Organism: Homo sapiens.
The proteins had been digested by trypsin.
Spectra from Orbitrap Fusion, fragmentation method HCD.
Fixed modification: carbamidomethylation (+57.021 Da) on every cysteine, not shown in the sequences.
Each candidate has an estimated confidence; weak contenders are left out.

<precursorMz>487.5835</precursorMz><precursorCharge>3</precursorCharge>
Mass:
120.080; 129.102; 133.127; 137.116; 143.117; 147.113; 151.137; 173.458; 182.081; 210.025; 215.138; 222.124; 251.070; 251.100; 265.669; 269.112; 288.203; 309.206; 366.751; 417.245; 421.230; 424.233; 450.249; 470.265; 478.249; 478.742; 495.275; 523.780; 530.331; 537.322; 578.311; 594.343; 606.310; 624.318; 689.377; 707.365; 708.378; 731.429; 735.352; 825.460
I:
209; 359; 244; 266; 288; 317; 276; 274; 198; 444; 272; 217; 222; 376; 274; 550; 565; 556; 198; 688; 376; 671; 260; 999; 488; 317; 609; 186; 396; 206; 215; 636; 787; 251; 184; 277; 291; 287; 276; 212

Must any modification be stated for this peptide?
Yep: a heavy SILAC label on R3 and a SILAC label on K13.

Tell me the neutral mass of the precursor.
1459.729 Da, i.e. (m/z − 1.00728) × 3.

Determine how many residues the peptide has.
Number of residues: 13.

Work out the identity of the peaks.
- y1, 151.137
- y3, 309.206
- y4, 424.233
- y5, 537.322
- y6, 594.343
- y7, 708.378
- b5, 624.318
- y1-H2O, 133.127
- b3-H2O, 421.230
- b4-H2O, 478.249
- b5-H2O, 606.310
- b6-H2O, 735.352
- internal FR(+6)GQ, 495.275
- immonium F, 120.080

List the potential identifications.
EFR(+6)GQENGLDGTK(+4)
Confidence in the match: 0.99